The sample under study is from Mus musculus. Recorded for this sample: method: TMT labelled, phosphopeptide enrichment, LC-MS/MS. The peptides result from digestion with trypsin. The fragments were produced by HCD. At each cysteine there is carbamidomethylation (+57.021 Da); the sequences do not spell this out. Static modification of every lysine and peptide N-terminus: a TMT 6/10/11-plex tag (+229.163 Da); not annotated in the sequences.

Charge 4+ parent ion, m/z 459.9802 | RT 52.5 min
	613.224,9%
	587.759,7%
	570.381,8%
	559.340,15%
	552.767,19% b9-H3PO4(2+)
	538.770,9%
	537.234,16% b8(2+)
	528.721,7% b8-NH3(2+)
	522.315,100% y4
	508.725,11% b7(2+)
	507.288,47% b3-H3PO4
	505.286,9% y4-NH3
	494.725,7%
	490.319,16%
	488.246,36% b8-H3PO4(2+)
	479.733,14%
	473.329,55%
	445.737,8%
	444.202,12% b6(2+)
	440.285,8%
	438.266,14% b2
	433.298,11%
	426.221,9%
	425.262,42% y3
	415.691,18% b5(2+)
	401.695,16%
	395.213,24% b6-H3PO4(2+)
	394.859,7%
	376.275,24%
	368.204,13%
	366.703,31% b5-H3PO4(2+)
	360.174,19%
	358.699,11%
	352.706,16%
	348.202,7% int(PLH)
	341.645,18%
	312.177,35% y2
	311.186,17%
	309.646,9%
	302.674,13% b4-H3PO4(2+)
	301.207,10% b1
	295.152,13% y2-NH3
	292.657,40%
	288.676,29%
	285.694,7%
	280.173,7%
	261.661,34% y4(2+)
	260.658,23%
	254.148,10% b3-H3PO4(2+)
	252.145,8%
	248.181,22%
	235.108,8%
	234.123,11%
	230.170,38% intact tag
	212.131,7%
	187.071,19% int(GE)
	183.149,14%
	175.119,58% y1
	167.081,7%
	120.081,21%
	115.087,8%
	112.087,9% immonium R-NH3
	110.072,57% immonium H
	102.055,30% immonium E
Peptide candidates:
1. AHS[+79.9663]PQGEGEIPLHR	0.99
Calculated monoisotopic mass: 1835.8883 Da
Explained intensity: 57%
Bonds covered: 10 of 13
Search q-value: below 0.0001